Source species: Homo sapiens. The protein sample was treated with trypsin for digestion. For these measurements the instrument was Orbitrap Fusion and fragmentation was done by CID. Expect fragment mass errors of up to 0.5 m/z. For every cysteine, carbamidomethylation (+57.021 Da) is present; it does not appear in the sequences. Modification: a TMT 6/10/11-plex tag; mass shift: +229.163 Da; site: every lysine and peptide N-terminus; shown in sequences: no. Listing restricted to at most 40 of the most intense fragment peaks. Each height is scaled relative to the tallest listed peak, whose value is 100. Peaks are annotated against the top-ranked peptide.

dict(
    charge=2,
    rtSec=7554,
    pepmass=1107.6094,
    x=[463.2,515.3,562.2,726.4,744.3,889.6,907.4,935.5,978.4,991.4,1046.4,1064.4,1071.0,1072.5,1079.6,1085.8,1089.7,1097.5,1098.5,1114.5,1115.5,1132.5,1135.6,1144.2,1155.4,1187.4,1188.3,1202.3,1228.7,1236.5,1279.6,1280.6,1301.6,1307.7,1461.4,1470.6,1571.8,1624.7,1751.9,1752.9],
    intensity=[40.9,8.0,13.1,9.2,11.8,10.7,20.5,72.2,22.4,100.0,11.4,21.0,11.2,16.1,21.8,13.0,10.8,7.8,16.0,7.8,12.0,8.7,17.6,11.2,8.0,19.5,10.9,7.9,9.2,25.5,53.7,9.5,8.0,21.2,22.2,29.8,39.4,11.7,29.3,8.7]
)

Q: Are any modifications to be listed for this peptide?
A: No, nothing to report.

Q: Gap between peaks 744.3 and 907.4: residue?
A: It works out to 163.1, which fits tyrosine (Y) (residue mass 163.1).

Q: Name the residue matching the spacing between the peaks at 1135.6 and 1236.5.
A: A gap of 100.9 fits threonine (T), residue mass 101.0.

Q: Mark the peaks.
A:
y2 +SK 463.2
y6 935.5
y7 +E 1064.4
y8 +A 1135.6
y9 +T 1236.5
y10 +A 1307.7
y11 +Y 1470.6
y12 +T 1571.8
b3 +ALT 515.3
b5 +QT 744.3
b6 +Y 907.4
b7 +A 978.4
b8 +T 1079.6
b10 +AE 1279.6
b14 1751.9
y7-H2O 1046.4
b5-H2O 726.4
b9-H2O 1132.5
p-H2O++ 1098.5
b10 13C 1280.6
b14 13C 1752.9

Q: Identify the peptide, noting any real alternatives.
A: ALTQTYATAEPFIDSK, 0.99

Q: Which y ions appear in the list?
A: y2, y6, y7, y8, y9, y10, y11 and y12.

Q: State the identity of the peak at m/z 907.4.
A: m/z 907.4 is due to b6, that is, the first 6 residues (ALTQTY), charge 1+.

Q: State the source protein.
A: Synapsin-2 (SYN2, Q92777), residues 296 to 311.

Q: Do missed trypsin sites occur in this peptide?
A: There are none.